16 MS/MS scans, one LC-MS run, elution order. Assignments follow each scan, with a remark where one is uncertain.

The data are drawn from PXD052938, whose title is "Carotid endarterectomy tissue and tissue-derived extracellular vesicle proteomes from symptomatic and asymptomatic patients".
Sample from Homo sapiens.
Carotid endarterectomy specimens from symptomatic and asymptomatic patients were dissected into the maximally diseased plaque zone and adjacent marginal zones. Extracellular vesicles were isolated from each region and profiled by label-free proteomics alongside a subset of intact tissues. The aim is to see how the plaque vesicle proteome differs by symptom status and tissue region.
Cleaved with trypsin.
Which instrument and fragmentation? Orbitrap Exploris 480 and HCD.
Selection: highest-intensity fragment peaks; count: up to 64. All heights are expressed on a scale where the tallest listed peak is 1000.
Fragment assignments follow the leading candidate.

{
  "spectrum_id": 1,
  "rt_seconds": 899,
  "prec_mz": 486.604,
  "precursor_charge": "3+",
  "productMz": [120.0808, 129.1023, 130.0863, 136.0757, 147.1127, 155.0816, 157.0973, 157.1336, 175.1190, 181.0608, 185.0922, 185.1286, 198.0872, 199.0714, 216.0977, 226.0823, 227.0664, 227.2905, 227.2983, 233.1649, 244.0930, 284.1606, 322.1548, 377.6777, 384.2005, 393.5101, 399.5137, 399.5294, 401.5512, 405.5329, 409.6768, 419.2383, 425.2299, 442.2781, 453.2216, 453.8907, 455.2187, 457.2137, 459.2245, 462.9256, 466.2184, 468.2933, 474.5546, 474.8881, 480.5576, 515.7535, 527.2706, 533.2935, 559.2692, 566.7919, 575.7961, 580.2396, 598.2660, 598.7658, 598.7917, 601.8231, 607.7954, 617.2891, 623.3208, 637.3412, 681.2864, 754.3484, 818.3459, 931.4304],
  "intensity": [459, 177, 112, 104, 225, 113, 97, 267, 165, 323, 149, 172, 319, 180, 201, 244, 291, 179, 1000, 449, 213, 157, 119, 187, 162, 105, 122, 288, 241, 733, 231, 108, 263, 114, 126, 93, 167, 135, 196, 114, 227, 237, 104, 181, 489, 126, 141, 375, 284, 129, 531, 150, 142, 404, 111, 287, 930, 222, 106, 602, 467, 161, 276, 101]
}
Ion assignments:
157.1336,a2
175.1190,y1
185.1286,b2
401.5512,y11^3
419.2383,y8^2
425.2299,y12^3
462.9256,y13^3
533.2935,y10^2
601.8231,y11^2
637.3412,y12^2
Shortlist:
- ALAHLDRGSPPPAR (prob. 80%)

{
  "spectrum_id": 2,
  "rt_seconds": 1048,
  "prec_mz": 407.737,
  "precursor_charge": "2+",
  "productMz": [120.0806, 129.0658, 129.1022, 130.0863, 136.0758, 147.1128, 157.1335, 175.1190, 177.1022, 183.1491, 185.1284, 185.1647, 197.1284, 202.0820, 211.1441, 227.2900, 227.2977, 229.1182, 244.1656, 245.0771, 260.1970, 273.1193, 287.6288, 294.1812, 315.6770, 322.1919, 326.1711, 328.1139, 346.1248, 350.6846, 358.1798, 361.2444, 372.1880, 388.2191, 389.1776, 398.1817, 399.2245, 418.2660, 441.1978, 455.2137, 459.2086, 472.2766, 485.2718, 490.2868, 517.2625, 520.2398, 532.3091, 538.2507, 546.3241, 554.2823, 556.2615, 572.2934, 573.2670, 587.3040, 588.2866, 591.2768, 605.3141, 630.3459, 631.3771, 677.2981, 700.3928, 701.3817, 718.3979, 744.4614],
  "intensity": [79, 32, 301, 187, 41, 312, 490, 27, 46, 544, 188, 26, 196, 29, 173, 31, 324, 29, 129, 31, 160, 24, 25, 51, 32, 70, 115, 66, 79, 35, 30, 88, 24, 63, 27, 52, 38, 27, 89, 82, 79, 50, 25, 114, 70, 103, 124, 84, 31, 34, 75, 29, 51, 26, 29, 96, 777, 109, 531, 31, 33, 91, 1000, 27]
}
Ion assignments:
129.1022,y1-H2O
130.0863,y1-NH3
147.1128,y1
157.1335,a2
185.1284,b2
315.6770,y6^2
388.2191,y4
399.2245,p-NH3^2
517.2625,y5
630.3459,y6
701.3817,y7
Shortlist:
- LAIEGPSK (prob. 98%)

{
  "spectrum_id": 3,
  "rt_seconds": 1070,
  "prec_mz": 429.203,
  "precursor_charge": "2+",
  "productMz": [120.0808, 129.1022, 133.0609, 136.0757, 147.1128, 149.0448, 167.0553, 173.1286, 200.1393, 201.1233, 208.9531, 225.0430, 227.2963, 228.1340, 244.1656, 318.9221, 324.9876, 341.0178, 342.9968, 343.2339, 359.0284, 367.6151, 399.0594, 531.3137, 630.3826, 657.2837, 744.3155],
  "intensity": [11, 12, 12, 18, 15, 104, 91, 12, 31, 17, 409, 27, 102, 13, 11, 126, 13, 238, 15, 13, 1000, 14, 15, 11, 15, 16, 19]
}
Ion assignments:
173.1286,a2
201.1233,b2
657.2837,y6
744.3155,y7
Shortlist:
- LSLEGDHS (prob. 45%)

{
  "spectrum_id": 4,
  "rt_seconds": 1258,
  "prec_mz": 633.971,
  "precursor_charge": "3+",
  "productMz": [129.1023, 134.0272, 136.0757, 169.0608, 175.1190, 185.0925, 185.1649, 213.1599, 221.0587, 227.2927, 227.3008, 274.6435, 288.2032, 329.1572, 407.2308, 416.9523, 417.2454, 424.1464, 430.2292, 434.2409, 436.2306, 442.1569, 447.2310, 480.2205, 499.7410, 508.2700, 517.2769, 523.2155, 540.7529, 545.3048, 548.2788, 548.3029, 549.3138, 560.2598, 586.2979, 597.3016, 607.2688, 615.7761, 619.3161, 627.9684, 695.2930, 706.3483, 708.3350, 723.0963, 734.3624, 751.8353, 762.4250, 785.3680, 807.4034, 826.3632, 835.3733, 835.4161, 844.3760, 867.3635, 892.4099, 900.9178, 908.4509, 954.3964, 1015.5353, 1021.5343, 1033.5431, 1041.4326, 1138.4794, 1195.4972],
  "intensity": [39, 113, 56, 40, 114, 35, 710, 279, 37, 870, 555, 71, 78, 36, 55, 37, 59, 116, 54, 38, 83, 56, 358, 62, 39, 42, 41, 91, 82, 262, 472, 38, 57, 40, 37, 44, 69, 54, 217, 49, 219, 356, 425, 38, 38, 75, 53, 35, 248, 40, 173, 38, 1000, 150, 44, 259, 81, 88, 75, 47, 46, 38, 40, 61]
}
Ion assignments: -
Shortlist: no peptide assigned

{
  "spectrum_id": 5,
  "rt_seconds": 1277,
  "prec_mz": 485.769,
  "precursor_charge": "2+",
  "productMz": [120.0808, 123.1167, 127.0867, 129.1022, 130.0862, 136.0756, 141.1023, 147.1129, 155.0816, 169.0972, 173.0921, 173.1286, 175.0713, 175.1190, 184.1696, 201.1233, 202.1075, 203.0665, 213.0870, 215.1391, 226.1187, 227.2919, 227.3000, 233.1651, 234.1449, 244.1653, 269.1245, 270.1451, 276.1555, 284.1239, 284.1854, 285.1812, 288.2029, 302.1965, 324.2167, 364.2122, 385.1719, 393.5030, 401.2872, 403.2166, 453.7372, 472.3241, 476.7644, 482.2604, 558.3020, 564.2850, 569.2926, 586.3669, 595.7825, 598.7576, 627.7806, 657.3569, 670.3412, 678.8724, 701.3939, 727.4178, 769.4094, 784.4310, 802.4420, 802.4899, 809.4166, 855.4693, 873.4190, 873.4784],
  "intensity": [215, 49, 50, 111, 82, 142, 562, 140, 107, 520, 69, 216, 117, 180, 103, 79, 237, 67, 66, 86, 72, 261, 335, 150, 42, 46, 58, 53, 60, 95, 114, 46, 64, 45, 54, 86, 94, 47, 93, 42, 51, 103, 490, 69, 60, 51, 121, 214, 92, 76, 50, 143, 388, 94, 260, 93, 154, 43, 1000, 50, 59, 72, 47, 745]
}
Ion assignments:
141.1023,a2
155.0816,internal-AT-H2O
169.0972,b2
173.0921,internal-AT
175.1190,y1
270.1451,b3
288.2029,y2
385.1719,b4
401.2872,y3
472.3241,y4
476.7644,p-H2O^2
586.3669,y5
701.3939,y6
784.4310,y7-H2O
802.4420,y7
855.4693,y8-H2O
873.4784,y8
Shortlist:
- PATDNALLR (prob. 99%)

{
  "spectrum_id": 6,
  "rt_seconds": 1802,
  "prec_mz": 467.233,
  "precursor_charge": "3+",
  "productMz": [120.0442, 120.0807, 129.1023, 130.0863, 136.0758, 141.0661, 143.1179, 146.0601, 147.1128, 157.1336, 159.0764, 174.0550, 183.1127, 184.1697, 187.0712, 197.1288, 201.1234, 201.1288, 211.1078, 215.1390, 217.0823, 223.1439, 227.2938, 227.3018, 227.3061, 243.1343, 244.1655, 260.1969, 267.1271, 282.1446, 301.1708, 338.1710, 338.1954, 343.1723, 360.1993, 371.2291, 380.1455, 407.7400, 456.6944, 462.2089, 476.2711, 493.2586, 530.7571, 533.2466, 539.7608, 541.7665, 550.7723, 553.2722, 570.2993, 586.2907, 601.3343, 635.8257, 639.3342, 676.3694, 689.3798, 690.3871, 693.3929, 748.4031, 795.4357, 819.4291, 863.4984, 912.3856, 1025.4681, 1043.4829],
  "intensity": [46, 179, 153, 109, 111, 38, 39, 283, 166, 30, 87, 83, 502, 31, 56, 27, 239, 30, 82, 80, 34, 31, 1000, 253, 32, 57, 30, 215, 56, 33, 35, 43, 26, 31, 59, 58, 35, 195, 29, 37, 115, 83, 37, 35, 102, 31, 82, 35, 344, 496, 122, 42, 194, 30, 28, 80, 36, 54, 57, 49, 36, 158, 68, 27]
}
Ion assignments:
129.1023,y1-H2O
130.0863,y1-NH3
136.0758,imm Y
147.1128,y1
201.1234,a2
211.1078,b2-H2O
260.1969,y2
282.1446,b3-H2O
343.1723,internal-ADR
371.2291,y3-H2O
380.1455,internal-YSE
462.2089,internal-DRW(kyn)
476.2711,y4
493.2586,y7^2
533.2466,internal-ADRW(kyn)
541.7665,y8-H2O^2
550.7723,y8^2
553.2722,b5-H2O
586.2907,y9^2
635.8257,y10^2
639.3342,y5
Shortlist:
- EVADRW(kyn)YSEIK (prob. 90%)

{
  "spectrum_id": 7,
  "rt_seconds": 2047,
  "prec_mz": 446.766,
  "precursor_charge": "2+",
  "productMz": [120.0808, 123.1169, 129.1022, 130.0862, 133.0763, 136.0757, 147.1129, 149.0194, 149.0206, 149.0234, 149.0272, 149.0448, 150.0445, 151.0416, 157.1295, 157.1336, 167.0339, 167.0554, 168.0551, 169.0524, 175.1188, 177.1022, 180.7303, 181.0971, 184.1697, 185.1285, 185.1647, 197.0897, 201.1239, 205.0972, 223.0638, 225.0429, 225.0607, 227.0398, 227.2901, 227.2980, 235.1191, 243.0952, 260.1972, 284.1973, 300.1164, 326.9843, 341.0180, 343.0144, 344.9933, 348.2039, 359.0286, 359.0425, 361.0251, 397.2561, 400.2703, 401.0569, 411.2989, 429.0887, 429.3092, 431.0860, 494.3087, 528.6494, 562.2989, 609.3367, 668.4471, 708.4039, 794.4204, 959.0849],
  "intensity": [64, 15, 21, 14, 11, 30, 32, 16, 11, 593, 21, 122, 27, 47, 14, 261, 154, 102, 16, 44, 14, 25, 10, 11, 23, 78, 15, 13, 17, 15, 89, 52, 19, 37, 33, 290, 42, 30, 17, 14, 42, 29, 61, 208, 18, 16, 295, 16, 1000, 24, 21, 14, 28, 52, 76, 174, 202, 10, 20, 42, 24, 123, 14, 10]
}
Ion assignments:
129.1022,y1-H2O
130.0862,y1-NH3
147.1129,y1
157.1336,a2
185.1285,b2
260.1972,y2
284.1973,b3
397.2561,y3
494.3087,y4
609.3367,y5
708.4039,y6
Shortlist:
- AIVDPHIK (prob. 95%)

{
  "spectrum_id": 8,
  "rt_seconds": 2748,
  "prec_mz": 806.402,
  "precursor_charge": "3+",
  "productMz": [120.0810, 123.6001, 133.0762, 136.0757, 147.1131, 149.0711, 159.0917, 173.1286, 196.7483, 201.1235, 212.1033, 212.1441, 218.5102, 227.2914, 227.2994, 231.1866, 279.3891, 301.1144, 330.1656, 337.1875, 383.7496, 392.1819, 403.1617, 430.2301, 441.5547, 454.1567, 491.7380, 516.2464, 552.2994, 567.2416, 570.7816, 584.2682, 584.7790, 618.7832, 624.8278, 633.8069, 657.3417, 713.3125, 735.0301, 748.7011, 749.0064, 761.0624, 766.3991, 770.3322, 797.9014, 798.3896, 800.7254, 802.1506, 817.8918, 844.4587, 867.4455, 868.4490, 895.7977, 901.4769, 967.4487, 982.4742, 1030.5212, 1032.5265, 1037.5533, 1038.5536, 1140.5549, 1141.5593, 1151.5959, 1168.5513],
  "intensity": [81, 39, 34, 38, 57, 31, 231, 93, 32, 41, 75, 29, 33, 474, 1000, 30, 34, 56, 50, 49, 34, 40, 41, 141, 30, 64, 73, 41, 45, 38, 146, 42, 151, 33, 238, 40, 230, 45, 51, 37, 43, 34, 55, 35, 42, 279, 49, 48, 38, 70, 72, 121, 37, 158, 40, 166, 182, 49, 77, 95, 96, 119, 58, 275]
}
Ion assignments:
136.0757,imm Y
147.1131,y1
159.0917,imm W
173.1286,a2
201.1235,b2
392.1819,internal-DYL
491.7380,b10^2
552.2994,y4
584.7790,b11^2
624.8278,y11^2
766.3991,y6
867.4455,y7
868.4490,y7 M+1
982.4742,b10
1037.5533,y9
1038.5536,y9 M+1
1140.5549,a11
1141.5593,a11 M+1
1151.5959,y10
1168.5513,b11
Shortlist:
- TVHRETGSGGWPNGLTVDYLEK selected as M+1 (prob. 90%)

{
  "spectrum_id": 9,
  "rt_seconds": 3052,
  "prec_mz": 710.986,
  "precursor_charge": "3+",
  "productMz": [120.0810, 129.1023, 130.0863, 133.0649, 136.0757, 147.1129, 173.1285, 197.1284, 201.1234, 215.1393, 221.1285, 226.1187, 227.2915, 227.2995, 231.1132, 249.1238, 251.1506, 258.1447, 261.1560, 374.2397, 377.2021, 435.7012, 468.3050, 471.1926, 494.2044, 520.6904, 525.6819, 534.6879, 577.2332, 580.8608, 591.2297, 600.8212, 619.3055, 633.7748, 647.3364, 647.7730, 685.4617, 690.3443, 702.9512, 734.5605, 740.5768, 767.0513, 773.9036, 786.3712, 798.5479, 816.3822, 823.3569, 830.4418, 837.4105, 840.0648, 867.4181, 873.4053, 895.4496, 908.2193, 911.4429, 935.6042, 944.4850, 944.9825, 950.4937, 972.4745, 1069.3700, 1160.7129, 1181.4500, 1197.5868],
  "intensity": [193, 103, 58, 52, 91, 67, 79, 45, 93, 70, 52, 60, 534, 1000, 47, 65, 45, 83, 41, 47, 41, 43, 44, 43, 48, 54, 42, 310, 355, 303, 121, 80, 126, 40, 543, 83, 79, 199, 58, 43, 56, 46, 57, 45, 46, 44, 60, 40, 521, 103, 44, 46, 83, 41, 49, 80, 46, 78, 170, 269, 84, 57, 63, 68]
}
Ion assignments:
120.0810,imm F
129.1023,y1-H2O
130.0863,y1-NH3
147.1129,y1
258.1447,y2-H2O
377.2021,y3
525.6819,b9-H2O^2
534.6879,b9^2
591.2297,b10^2
600.8212,y10^2
619.3055,y5
647.7730,b11^2
690.3443,y6
837.4105,y7
950.4937,y8
1181.4500,b10
Shortlist:
- DPDDHTVC(triox)HLLFANQTEK (prob. 35%)

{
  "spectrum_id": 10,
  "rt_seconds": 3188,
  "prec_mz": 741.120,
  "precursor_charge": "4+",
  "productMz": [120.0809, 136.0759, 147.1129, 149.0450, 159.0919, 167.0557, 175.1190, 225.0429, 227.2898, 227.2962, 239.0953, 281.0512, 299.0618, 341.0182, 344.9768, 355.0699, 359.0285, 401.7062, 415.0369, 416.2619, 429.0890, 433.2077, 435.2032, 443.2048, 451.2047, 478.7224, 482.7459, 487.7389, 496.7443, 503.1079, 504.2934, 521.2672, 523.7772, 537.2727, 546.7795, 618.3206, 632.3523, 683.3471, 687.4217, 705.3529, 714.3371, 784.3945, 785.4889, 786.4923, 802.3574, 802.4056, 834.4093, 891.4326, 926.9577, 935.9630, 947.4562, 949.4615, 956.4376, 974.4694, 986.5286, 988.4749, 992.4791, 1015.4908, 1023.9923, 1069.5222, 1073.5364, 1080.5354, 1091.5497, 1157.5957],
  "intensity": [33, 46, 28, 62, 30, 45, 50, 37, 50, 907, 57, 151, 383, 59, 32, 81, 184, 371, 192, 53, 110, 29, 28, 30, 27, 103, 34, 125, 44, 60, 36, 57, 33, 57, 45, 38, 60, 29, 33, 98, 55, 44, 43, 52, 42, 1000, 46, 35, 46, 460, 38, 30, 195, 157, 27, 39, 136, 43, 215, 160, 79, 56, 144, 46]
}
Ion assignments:
120.0809,imm F
159.0919,imm W
175.1190,y1
401.7062,y7^2
416.2619,y3
435.2032,internal-PFW(kyn)
487.7389,b10-H2O^2
496.7443,b10^2
504.2934,b5
537.2727,b11-H2O^2
618.3206,y5
632.3523,b6
683.3471,y13^2
705.3529,y6
714.3371,internal-PFW(kyn)AHA
784.3945,y7-H2O
802.4056,y7
834.4093,b8
891.4326,b9
926.9577,y17-H2O^2
935.9630,y17^2
974.4694,b10-H2O
986.5286,y9
988.4749,b19^2
992.4791,b10
1023.9923,b20^2
1073.5364,b11-H2O
1080.5354,b21^2
1091.5497,b11
1157.5957,y11
Shortlist:
- GPHLVQSDGTVPFW(kyn)AHAGNAIPSSDQIR (prob. 85%)

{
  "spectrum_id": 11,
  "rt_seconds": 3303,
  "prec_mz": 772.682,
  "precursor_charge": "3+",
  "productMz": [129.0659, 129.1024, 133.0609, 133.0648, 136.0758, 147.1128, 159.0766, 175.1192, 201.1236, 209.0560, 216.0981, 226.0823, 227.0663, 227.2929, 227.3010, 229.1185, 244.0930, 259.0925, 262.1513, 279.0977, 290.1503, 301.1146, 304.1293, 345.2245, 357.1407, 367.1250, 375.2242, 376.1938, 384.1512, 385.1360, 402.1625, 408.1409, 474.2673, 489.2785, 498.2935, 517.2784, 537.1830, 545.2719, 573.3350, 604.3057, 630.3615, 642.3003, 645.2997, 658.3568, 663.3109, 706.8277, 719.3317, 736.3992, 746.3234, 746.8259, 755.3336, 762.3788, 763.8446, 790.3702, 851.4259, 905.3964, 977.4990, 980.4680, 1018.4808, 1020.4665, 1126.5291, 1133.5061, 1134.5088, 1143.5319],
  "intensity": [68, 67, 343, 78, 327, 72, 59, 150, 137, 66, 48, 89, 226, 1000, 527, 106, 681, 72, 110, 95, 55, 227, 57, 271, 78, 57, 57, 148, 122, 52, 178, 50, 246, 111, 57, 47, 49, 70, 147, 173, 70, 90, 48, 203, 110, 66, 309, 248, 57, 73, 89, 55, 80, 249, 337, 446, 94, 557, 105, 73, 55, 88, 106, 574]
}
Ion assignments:
136.0758,imm Y
175.1192,y1
262.1513,y2
290.1503,b2
376.1938,y3
408.1409,internal-EYD
489.2785,y4
537.1830,internal-EEYD
604.3057,y5
645.2997,b6-H2O
663.3109,b6
719.3317,y6
762.3788,b7
790.3702,y7
905.3964,y8
1018.4808,y9
1020.4665,b9
1133.5061,y10
1134.5088,y10 M+1
Shortlist:
- VW(kyn)TSGQVEEYDLDADDINSR (prob. 85%)

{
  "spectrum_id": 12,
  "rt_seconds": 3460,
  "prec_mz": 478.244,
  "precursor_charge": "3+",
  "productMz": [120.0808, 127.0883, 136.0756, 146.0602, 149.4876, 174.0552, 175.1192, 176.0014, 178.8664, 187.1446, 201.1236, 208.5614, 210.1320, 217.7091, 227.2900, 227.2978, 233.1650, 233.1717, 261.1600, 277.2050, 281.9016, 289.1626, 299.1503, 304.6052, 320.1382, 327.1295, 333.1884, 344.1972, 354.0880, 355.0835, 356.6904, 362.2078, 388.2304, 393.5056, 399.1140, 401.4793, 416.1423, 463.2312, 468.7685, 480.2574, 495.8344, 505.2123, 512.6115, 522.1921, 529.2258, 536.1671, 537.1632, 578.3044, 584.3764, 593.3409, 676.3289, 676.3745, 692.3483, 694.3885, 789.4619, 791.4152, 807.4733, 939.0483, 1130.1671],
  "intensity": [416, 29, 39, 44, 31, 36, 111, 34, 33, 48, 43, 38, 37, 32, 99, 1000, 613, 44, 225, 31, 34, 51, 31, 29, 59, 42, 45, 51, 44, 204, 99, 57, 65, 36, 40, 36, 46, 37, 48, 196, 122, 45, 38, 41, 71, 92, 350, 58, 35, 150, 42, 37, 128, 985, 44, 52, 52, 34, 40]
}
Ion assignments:
175.1192,y1
289.1626,y2
388.2304,y3
399.1140,b4-NH3
416.1423,b4
529.2258,b5
578.3044,y4
692.3483,y5
791.4152,y6
Shortlist:
- ANDDIIVNW(kyn)VNR (prob. 40%)

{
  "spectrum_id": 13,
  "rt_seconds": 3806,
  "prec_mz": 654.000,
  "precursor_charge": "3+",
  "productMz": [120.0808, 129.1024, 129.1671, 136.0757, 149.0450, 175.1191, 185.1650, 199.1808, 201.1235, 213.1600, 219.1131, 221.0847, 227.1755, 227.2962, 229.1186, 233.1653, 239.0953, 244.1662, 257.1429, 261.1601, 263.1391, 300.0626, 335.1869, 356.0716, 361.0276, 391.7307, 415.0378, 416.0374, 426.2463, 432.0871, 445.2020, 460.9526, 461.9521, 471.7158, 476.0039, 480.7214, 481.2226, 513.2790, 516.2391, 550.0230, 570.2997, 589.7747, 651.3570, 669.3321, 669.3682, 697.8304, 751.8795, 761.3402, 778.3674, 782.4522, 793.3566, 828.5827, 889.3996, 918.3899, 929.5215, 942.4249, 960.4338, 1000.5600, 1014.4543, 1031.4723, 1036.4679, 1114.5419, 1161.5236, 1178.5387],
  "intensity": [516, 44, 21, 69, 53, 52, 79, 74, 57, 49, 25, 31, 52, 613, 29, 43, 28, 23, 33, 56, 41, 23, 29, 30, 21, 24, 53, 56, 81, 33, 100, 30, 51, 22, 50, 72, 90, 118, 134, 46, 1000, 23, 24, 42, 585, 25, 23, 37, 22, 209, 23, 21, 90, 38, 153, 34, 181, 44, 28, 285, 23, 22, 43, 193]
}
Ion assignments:
120.0808,imm F
175.1191,y1
185.1650,internal-LV-CO
199.1808,a2
213.1600,internal-LV
219.1131,internal-AF
227.1755,b2
233.1653,internal-FL-CO
257.1429,y5^2
261.1601,internal-FL
335.1869,y7^2
391.7307,y8^2
426.2463,y4
513.2790,y5
570.2997,y6
651.3570,y7-H2O
669.3682,y7
761.3402,b6
782.4522,y8
889.3996,b7
929.5215,y9
942.4249,b8-H2O
960.4338,b8
1000.5600,y10
1014.4543,b9-NH3
1031.4723,b9
1114.5419,b10-CH4SO
1161.5236,b10-NH3
1178.5387,b10
Shortlist:
- LLEM(ox)EEQAAFLVGSAT(-h2o)PR (prob. 80%)

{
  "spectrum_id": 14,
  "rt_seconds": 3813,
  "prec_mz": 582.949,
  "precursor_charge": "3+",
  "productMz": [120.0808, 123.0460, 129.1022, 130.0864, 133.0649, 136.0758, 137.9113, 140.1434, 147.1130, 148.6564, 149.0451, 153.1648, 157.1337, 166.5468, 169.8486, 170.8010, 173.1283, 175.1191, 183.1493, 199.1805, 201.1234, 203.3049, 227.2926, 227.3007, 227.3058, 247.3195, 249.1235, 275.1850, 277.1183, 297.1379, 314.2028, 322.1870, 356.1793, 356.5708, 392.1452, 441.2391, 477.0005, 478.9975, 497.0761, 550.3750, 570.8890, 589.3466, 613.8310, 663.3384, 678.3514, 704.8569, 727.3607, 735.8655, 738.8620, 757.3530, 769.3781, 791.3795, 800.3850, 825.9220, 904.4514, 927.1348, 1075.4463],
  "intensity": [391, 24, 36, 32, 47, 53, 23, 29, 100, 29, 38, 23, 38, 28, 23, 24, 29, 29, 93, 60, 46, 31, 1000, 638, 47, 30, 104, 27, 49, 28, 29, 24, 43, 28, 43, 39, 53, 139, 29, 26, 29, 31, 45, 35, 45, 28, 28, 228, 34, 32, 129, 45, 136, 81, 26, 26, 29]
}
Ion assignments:
120.0808,imm F
129.1022,y1-H2O
130.0864,y1-NH3
147.1130,y1
201.1234,y2-NH3
249.1235,a2
277.1183,b2
392.1452,b3
613.8310,y10^2
678.3514,y11^2
735.8655,y12^2
791.3795,y13-H2O^2
800.3850,y13^2
Shortlist:
- FEDESFDRLLW(kyn)SAK (prob. 35%)

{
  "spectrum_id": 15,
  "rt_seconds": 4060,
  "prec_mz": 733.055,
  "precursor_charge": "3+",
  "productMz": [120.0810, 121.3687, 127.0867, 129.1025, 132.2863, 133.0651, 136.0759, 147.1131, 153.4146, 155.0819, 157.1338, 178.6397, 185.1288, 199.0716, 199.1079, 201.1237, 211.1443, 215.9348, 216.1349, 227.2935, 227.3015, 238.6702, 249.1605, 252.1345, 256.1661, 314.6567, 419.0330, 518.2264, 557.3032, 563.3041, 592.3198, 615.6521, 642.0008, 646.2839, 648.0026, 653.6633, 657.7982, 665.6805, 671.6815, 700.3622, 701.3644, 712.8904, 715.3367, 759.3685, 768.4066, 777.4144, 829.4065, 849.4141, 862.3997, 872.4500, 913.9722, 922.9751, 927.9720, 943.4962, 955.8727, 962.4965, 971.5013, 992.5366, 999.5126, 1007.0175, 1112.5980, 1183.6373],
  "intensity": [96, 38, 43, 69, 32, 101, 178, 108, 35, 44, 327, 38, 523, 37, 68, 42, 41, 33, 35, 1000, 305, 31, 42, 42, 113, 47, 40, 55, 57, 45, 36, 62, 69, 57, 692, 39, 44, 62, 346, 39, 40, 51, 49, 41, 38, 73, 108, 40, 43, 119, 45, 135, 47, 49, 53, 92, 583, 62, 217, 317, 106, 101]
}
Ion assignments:
129.1025,y1-H2O
147.1131,y1
157.1338,a2
185.1288,b2
199.1079,internal-PT
201.1237,internal-TV
256.1661,b3
518.2264,internal-PTW(kyn)E
563.3041,y5
592.3198,y11^2
646.2839,internal-PTW(kyn)EQ
648.0026,y17^3
671.6815,y18^3
700.3622,y6
712.8904,y13^2
759.3685,internal-PTW(kyn)EQL
768.4066,y14-H2O^2
777.4144,y14^2
829.4065,y7
872.4500,y15^2
913.9722,y16-H2O^2
922.9751,y16^2
962.4965,y17-H2O^2
971.5013,y17^2
999.5126,y9
1007.0175,y18^2
1112.5980,y10
1183.6373,y11
Shortlist:
- ALAPTW(kyn)EQLALGLEHSETVK (prob. 90%)

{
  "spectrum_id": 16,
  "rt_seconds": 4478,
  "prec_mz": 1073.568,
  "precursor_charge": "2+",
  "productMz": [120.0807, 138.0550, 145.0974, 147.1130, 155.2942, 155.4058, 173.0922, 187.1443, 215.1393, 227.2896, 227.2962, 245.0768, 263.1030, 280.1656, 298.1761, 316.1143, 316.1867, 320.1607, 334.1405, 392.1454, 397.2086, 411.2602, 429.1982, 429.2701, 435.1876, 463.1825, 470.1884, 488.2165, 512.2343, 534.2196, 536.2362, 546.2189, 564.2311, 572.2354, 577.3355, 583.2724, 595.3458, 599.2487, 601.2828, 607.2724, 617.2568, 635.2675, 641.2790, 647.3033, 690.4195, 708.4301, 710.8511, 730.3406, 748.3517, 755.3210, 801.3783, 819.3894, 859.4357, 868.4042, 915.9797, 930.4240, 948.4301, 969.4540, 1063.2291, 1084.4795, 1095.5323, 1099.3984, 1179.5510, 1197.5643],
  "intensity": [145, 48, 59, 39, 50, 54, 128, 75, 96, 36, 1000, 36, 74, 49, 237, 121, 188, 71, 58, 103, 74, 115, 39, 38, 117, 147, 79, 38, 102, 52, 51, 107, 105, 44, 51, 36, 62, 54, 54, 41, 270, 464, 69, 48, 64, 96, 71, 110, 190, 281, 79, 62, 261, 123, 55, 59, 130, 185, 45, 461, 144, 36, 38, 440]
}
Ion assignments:
187.1443,a2
215.1393,b2
298.1761,b3-H2O
316.1867,b3
411.2602,b4-H2O
429.2701,b4
595.3458,b6-H2O
708.4301,b7-H2O
710.8511,y12^2
859.4357,y15^2
915.9797,y16^2
1095.5323,y9
Shortlist:
- TLTLPSLPLN(deam)SADEIYELR (prob. 80%)